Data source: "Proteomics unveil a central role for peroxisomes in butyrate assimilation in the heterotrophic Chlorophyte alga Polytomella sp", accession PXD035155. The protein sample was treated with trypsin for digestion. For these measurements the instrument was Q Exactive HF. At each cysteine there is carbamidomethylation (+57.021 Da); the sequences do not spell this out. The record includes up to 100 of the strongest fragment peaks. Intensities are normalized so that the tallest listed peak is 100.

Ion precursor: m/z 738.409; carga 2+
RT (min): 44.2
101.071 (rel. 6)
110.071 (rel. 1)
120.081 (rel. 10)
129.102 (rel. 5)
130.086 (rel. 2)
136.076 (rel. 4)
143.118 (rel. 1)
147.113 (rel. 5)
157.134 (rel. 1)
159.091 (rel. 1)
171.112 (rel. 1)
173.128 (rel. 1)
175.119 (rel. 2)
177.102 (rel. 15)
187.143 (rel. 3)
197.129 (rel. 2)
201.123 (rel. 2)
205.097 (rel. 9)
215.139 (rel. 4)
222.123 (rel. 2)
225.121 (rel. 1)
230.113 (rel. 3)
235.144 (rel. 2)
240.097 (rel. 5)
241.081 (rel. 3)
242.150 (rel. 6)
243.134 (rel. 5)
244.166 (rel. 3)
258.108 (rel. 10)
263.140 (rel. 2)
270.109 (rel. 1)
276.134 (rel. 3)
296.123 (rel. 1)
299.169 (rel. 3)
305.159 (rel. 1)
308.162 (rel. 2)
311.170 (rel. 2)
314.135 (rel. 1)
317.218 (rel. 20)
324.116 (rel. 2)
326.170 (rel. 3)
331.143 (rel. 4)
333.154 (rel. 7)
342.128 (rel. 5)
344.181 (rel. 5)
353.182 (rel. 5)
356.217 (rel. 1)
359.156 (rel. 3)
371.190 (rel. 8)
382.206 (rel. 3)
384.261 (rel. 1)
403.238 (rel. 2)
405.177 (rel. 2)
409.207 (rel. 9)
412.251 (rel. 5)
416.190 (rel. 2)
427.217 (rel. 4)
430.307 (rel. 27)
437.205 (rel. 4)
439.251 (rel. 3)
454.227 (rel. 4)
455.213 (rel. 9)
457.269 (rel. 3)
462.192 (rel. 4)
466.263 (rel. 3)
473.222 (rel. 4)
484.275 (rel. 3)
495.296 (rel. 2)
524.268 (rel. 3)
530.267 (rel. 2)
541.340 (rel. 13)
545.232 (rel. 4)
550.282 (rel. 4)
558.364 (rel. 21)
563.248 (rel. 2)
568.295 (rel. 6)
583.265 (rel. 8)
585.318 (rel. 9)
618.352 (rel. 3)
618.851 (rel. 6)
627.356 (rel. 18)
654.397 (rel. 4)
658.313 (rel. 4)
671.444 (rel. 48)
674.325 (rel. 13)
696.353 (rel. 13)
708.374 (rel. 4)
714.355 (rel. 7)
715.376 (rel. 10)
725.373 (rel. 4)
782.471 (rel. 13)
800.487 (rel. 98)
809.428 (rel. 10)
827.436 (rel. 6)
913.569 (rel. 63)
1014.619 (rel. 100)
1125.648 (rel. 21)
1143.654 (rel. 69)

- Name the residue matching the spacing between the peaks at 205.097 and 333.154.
  A difference of 128.057 is observed; it matches glutamine (Q), residue mass 128.059.

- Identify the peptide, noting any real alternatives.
  GFQETIELQIGLK
Posterior probability: 0.99

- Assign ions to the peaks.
  101.071 Q immonium, 120.081 F immonium, 129.102 y(1)-H2O, 130.086 y(1)-NH3, 143.118 internal IG-CO, 147.113 y(1), 171.112 internal IG, 177.102 a(2), 187.143 internal TI-CO, 197.129 internal TI-H2O, 205.097 b(2), 215.139 internal TI, 225.121 internal IE-H2O, 230.113 internal QE-CO, 240.097 internal QE-H2O, 242.150 internal LQ, 243.134 internal IE, 258.108 internal QE, 276.134 internal FQ, 299.169 internal QIG, 305.159 a(3), 317.218 y(3), 326.170 internal ETI-H2O, 333.154 b(3), 344.181 internal ETI, 353.182 internal ELQ-H2O, 356.217 internal IEL, 359.156 internal QET, 371.190 internal ELQ, 405.177 internal FQE, 430.307 y(4), 457.269 internal TIEL, 462.192 b(4), 473.222 internal ETIE, 484.275 internal IELQ, 541.340 y(5)-NH3, 545.232 b(5)-H2O, 558.364 y(5), 563.248 b(5), 627.356 y(11)-H2O++, 658.313 b(6)-H2O, 671.444 y(6), 782.471 y(7)-H2O, 800.487 y(7), 913.569 y(8), 1014.619 y(9), 1125.648 y(10)-H2O, 1143.654 y(10)

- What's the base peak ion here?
  Ion: y(9). m/z: 1014.619. Corresponds to the last 9 residues (TIELQIGLK), charge 1+.

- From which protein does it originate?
  Ribosomal protein (PPAR00522_LOCUS2490, A0A7S0ULK5, Polytomella parva), residues 26 to 38.